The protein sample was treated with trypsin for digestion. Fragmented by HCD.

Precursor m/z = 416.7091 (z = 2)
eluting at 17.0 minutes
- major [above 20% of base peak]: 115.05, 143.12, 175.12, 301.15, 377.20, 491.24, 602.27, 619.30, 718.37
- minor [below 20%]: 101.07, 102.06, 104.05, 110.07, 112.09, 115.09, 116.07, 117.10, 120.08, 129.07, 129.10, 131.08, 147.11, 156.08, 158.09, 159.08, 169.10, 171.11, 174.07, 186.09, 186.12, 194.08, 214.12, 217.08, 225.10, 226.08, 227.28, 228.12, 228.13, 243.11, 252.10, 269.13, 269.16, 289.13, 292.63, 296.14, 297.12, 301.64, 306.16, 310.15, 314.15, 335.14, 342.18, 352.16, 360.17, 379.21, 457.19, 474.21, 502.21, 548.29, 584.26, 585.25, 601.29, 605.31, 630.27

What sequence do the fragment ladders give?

For precursor m/z 416.7091 and charge 2+: neutral mass 831.404 Da.

y ladder from the C-terminus, baseline water + proton = 19.018:
y1 175.12: +156.10 = R
y2 306.16: +131.04 = M
y3 377.20: +71.04 = A
y4 491.24: +114.04 = N
y5 619.30: +128.06 = Q
y6 718.37: +99.07 = V
Subtract the last y ion from the whole peptide (MH+): 114.04 = perhaps N, or G + G

The b series is read from the N-terminus and starts from a proton (1.007):
b? 115.05: +114.04 = perhaps N, or G + G
b? 214.12: +99.07 = V
b? 342.18: +128.06 = Q

The steps fix [114.04]VQNAMR, where a mass stands for residues that they leave open.

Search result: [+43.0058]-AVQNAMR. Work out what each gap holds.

- [+43.0058]-A: calculated 114.043, observed 114.04
Total: 831.402 Da calculated, 831.404 Da from the precursor.

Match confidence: good
Fragment ions:
y(5)	619.30
y(4)	491.24
y(5)-NH3	602.27
y(1)	175.12
b(1)	115.05
y(6)	718.37
y(3)	377.20
Imm-Q	101.07
y(2)	306.16
internal VQ	228.13
y(4)-NH3	474.21
y(1)-NH3	158.09
y(2)-NH3	289.13
internal QN	243.11
b(2)	214.12
Imm-M	104.05
internal QNA	314.15
y(3)-NH3	360.17
a(2)	186.12
internal NA	186.09
y(5)++	310.15
b(3)	342.18
y(5)-NH3++	301.64
Imm-R-NH3	112.09